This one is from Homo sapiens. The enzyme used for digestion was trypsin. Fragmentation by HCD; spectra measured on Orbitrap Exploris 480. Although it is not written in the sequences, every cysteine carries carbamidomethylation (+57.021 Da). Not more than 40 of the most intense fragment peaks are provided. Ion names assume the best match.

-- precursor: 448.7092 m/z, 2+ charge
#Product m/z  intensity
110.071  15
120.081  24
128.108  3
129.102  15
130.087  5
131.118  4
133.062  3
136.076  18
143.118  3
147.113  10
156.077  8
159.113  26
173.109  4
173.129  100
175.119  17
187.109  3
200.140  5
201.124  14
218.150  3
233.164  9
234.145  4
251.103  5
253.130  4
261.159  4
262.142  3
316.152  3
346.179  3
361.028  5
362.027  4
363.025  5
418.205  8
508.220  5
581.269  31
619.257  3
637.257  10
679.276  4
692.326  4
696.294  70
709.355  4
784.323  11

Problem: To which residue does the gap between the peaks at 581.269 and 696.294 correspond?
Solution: The gap equals 115.025 and corresponds to aspartate (D), which has a residue mass of 115.027.

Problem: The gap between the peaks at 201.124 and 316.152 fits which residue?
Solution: Gap of 115.028 observed, consistent with residue mass 115.027 for aspartate (D).

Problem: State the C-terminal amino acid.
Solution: Arginine (R)

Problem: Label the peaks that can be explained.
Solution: 175.12 [y1]; 418.21 [y3]; 581.27 [y4]; 696.29 [y5]; 201.12 [b2]; 316.15 [b3]; 679.28 [y5-NH3]; 173.13 [a2]; 136.08 [Imm-Y]

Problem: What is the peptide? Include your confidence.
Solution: SLDYNER [fairly confident, 90%]

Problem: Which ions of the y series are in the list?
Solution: y1, y3, y4 and y5.